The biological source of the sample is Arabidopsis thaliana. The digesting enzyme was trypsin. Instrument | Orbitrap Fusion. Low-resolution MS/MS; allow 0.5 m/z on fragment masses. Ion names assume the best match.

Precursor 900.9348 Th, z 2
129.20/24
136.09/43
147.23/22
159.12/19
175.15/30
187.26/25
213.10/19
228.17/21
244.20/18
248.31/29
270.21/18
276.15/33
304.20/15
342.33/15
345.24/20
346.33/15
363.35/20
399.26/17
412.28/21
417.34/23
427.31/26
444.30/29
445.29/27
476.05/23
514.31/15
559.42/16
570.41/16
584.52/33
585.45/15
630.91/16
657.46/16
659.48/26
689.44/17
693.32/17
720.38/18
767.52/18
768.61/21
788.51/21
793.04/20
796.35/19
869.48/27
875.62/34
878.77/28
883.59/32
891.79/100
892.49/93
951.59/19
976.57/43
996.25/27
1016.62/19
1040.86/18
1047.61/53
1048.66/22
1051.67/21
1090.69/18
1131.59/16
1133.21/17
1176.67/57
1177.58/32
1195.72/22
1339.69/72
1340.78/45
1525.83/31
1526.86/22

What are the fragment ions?
175.15 y(1) | 304.20 y(2) | 417.34 y(3) | 659.48 y(5) | 788.51 y(6) | 875.62 y(7) | 976.57 y(8) | 1047.61 y(9) | 1176.67 y(10) | 1339.69 y(11) | 1525.83 y(13) | 276.15 b(2) | 363.35 b(3) | 399.26 y(3)-H2O | 345.24 b(3)-H2O | 444.30 b(4)-H2O | 248.31 a(2) | 891.79 p-H2O++ | 136.09 imm Y | 1048.66 y(9) isotope | 1177.58 y(10) isotope | 1340.78 y(11) isotope | 1526.86 y(13) isotope

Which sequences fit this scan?
* QFSVYEATSEELIER (confidence 0.99)

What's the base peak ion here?
The ion at m/z 891.79 is p-H2O++, corresponding to the whole peptide after loss of water.

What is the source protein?
tRNA-dihydrouridine(47) synthase [NAD(P)(+)]-like (At4g38890, Q9T0J6), residues 29 to 43; number of other genes with the same peptide: 2.

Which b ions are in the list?
b2 and b3.